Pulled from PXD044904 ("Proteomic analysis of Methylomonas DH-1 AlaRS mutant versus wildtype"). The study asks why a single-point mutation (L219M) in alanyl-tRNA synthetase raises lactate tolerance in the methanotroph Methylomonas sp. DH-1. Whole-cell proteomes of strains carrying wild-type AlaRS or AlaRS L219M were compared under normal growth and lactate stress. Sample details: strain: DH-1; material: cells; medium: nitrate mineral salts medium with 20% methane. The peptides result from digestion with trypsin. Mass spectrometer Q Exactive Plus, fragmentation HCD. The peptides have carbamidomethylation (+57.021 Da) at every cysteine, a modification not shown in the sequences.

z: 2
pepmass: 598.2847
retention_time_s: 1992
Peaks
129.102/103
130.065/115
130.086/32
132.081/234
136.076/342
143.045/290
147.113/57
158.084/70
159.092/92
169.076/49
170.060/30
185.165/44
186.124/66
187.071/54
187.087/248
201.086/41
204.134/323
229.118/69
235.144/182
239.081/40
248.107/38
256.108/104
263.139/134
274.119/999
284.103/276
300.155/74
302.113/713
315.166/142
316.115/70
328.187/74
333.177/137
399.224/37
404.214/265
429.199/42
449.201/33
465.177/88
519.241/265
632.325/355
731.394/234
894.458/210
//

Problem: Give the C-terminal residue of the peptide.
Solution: That is lysine (K).

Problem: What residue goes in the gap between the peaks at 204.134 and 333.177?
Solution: The match is glutamate (E): gap 129.043, residue mass 129.043.

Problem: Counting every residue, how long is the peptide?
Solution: The peptide is 10 residues long.

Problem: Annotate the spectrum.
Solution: y(1)-H2O = 129.102; y(1)-NH3 = 130.086; imm(Y) = 136.076; y(1) = 147.113; imm(W) = 159.092; y(2)-H2O = 186.124; int DA = 187.071; int AE = 201.086; y(2) = 204.134; int ID = 229.118; int YV-CO = 235.144; int YV = 263.139; a(2) = 274.119; b(2)-H2O = 284.103; int IDA = 300.155; b(2) = 302.113; y(3)-H2O = 315.166; int DAE = 316.115; int VID = 328.187; y(3) = 333.177; int VIDA = 399.224; y(4) = 404.214; int IDAE = 429.199; b(3) = 465.177; y(5) = 519.241; y(6) = 632.325; y(7) = 731.394; y(8) = 894.458

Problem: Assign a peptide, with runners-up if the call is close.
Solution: DWYVIDAEGK - confident, 99%